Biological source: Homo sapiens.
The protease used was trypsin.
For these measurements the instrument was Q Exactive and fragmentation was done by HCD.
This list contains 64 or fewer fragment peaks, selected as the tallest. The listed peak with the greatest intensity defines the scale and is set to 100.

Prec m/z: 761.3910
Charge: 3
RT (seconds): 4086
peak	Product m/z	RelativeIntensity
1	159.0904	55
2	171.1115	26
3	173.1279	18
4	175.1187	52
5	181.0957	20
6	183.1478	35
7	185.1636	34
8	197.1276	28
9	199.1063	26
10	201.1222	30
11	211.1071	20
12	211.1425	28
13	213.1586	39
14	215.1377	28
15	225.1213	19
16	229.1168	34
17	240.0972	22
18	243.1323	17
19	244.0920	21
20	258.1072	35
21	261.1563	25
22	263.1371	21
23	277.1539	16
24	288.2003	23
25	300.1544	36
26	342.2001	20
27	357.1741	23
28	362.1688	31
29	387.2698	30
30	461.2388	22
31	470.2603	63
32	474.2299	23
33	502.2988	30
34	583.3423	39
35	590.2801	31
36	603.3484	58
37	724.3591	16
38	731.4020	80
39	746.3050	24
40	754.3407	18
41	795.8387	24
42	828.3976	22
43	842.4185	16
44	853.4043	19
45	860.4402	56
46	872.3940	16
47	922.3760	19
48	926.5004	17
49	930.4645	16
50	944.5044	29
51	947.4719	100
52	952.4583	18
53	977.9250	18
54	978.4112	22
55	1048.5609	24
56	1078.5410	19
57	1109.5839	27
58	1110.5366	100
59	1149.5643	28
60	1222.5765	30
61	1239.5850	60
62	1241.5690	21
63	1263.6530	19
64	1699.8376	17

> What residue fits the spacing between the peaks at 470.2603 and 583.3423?
The gap is 113.0820, which matches leucine or isoleucine (L/I), residue mass 113.0841.

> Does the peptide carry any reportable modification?
No, there is none to report.

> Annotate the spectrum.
[(171.11, "internal PT-CO"), (175.12, "y(1)"), (181.10, "internal PT-H2O"), (183.15, "internal IP-CO"), (185.16, "a(2)"), (199.11, "internal PT"), (201.12, "internal VE-CO"), (211.11, "internal VE-H2O"), (211.14, "internal IP"), (213.16, "b(2)"), (229.12, "internal VE"), (240.10, "internal EQ-H2O"), (258.11, "internal EQ"), (263.14, "internal YV"), (288.20, "y(2)"), (342.20, "b(3)"), (357.17, "internal VEQ"), (362.17, "internal PTY"), (387.27, "y(3)"), (461.24, "internal PTYV"), (470.26, "b(4)"), (502.30, "y(4)"), (583.34, "b(5)"), (590.28, "internal PTYVE"), (603.35, "y(5)"), (731.40, "y(6)"), (860.44, "y(7)"), (926.50, "b(8)-H2O"), (930.46, "y(8)-NH3"), (944.50, "b(8)"), (947.47, "y(8)"), (1110.54, "y(9)"), (1239.59, "y(10)"), (1699.84, "y(14)")]

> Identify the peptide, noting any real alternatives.
1) IVEQIPTYVEYSEQTDVLR (prob. 0.99)

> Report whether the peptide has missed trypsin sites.
It has none.